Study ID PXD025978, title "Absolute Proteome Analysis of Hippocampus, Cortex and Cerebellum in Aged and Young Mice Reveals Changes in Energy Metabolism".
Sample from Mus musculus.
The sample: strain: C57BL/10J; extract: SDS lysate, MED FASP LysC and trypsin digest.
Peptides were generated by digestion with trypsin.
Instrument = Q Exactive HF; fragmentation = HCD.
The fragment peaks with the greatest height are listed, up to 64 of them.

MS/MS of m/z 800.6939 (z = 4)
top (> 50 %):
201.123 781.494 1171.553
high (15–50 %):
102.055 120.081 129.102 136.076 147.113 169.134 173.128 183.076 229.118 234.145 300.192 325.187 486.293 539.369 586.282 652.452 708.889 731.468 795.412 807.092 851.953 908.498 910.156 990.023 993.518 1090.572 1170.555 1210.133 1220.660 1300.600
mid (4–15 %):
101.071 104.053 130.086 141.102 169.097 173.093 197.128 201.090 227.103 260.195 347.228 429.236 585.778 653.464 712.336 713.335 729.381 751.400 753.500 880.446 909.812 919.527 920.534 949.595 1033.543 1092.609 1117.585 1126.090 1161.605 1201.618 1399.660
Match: VRGLLIEPAANSYLLAERDLYLENPEIK [99%]
PTMs: none | Calculated monoisotopic mass: 3198.7289 Da | Mass error: +5.5 ppm | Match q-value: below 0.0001 | Protein: Protein-glutamine gamma-glutamyltransferase 2 (Tgm2, P21981) | Taxon: Mus musculus | Precursor neutral mass: 3198.746 Da
Fragment matches:
y1 147.113
y2 260.195
y4 486.293
y6 729.381
y13++ 795.412
y14++ 851.953
y15++ 908.498
y16++ 990.023
y17++ 1033.543
y18++ 1090.572
y19++ 1126.090
y20++ 1161.605
y21++ 1210.133
y21+++ 807.092
b5 539.369
b6 652.452
b7 781.494
b9 949.595
y1-H2O 129.102
y1-NH3 130.086
y19-NH3++ 1117.585
y21-NH3++ 1201.618
a7 753.500
Imm-E 102.055
Imm-Y 136.076